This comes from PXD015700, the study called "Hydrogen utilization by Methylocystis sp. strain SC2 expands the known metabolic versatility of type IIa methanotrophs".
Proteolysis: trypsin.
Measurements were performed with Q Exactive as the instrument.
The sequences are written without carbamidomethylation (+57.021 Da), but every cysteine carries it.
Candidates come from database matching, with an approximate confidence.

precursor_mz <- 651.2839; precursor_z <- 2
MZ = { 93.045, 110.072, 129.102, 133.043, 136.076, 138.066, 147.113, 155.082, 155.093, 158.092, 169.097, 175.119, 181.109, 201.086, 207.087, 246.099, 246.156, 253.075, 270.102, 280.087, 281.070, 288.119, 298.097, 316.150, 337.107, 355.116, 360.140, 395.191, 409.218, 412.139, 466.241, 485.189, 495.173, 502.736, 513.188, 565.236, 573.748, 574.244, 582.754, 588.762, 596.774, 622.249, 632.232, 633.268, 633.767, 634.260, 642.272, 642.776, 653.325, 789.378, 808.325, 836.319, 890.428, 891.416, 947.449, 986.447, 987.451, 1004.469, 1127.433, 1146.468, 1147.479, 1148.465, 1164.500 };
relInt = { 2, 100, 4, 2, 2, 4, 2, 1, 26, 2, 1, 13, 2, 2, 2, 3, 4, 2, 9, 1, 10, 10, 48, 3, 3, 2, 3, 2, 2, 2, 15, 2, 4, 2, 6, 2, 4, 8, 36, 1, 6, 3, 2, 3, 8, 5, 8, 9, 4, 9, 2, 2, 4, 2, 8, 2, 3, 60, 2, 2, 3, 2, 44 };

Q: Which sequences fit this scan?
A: HCGGTHWGYAR (99%)

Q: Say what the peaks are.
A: 110.072 = imm. H, 133.043 = imm. C(cam), 136.076 = imm. Y, 158.092 = y1-NH3, 175.119 = y1, 246.156 = y2, 270.102 = a2, 280.087 = b2-H2O, 298.097 = b2, 337.107 = b3-H2O, 355.116 = b3, 395.191 = y6²⁺, 409.218 = y3, 412.139 = b4, 466.241 = y4, 485.189 = a5, 495.173 = b5-H2O, 502.736 = y9²⁺, 513.188 = b5, 573.748 = y10-H2O²⁺, 574.244 = y10-NH3²⁺, 582.754 = y10²⁺, 632.232 = b6-H2O, 642.272 = precursor-H2O²⁺, 642.776 = precursor-NH3²⁺, 789.378 = y6, 808.325 = a7, 836.319 = b7, 890.428 = y7, 947.449 = y8, 987.451 = y9-NH3, 1004.469 = y9, 1147.479 = y10-NH3, 1164.500 = y10